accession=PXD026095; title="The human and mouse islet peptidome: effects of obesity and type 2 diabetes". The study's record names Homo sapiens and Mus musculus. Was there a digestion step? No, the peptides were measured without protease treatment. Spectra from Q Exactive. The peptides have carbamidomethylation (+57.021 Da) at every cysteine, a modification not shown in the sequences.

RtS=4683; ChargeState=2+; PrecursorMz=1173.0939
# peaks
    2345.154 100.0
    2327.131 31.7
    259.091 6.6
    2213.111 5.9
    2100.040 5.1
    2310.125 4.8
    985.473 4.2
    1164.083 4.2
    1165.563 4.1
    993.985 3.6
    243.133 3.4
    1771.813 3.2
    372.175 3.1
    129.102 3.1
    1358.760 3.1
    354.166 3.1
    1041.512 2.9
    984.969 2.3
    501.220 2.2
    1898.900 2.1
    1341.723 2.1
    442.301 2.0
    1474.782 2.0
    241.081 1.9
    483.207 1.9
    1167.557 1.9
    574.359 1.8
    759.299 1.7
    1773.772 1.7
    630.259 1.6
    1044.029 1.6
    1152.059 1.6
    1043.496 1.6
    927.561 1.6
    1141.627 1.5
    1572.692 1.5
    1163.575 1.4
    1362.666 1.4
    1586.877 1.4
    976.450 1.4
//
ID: EELEEELDEAVERSLKSILN
Posterior probability: 99%
Error: +3.7 ppm | Backbone bonds with an ion: 10 of 19 | Protein's organism: Homo sapiens | Observed mass: 2344.173 Da | Order not shown by the fragments: L7-D8, E9-L15, K16-S17
Labelled peaks:
  241.081 b2-18
  259.091 b2
  354.166 b3-18
  372.175 b3
  442.301 internal LKSI
  483.207 b4-18
  501.220 b4
  574.359 y5
  630.259 b5
  759.299 b6
  984.969 b17-18^2+
  985.473 b17-17^2+
  993.985 b17^2+
  1041.512 b18-18^2+
  1044.029 y18^2+
  1164.083 prec-18^2+
  1341.723 y12-17
  1358.760 y12
  1586.877 y14
  1771.813 b15
  2100.040 b18
  2213.111 b19
  2345.154 prec